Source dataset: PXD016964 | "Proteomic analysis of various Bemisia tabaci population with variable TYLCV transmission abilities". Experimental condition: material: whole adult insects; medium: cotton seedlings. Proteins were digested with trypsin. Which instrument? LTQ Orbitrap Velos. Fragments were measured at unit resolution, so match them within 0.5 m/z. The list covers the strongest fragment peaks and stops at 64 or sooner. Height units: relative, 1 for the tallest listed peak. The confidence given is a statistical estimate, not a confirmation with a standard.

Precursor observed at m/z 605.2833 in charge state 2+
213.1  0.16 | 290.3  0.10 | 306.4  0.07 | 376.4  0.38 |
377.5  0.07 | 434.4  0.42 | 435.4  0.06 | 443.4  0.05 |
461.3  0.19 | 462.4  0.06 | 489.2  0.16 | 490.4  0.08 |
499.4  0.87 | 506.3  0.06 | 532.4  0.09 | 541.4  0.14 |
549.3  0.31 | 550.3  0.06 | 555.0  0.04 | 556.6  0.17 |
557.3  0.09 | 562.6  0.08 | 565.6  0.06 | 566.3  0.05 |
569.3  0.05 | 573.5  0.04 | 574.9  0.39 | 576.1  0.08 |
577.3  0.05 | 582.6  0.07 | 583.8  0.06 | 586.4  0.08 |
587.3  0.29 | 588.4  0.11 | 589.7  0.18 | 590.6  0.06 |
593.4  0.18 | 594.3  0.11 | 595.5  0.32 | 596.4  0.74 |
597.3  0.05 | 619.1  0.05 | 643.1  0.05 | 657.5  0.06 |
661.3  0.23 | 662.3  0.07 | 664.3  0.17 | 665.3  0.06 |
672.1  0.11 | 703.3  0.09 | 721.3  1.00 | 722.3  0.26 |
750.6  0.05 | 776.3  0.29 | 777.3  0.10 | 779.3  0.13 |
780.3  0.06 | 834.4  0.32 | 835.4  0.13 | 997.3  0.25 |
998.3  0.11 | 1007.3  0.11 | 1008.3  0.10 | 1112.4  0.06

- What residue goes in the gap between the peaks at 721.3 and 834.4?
  The residue mass of leucine or isoleucine (L/I) is 113.1, which matches the gap of 113.1.

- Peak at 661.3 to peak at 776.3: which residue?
  With a residue mass of 115.0, aspartate (D) matches the gap of 115.0.

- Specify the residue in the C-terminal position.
  Residue: lysine (K).

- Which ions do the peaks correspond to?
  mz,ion
434.4,y3
549.3,y4
664.3,y5
721.3,y6
834.4,y7
997.3,y8
499.4,y8 2+
1112.4,y9
213.1,b2
489.2,b4
661.3,b6
776.3,b7
703.3,y6-H2O
532.4,b9 2+ or y4-NH3
596.4,prec-H2O 2+
435.4,y3 13C
550.3,y4 13C
662.3,b6 13C
665.3,y5 13C
722.3,y6 13C
777.3,b7 13C
835.4,y7 13C
998.3,y8 13C

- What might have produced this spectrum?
  PDYLGDDMRK (prob. 0.99)

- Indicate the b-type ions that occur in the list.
  b2, b4, b6 and b7.

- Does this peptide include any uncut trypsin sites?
  1, located after R9.

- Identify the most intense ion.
  Peak at m/z 721.3, assigned y6: the last 6 residues (GDDMRK), charge 1+.

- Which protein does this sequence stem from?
  26S proteasome regulatory subunit 7 (BEMITA_LOCUS7371, A0A9P0ADG9), residues 2 to 11.